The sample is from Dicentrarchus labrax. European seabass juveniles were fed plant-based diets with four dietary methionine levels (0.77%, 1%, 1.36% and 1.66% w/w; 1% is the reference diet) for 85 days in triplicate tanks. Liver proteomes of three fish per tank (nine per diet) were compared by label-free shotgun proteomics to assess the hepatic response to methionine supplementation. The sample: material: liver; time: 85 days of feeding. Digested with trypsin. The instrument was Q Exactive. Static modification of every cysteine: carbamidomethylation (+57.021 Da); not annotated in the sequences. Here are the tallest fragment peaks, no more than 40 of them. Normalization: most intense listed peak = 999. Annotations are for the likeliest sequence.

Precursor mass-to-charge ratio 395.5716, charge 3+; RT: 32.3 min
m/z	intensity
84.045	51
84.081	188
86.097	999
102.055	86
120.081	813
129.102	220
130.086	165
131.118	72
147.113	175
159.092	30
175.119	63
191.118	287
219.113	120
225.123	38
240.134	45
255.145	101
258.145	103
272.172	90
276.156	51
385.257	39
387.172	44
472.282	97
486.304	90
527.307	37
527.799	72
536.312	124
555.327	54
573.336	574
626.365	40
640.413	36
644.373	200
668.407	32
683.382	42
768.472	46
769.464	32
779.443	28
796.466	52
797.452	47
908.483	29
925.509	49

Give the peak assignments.
147.11: y1
276.16: y2
472.28: y8^2
536.31: y9^2
796.47: b7
129.10: y1-H2O
130.09: y1-NH3
258.15: y2-H2O
527.31: y9-H2O^2
527.80: y9-NH3^2
225.12: b2-NH3
779.44: b7-NH3
768.47: a7
84.05: imm. E-H2O
84.08: imm. K-NH3
86.10: imm. L/I
102.06: imm. E

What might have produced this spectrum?
IQLRPTSIEK [high]

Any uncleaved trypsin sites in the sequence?
There are none.

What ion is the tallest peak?
The m/z 86.097 peak is imm. L/I, meaning the immonium ion of leucine or isoleucine.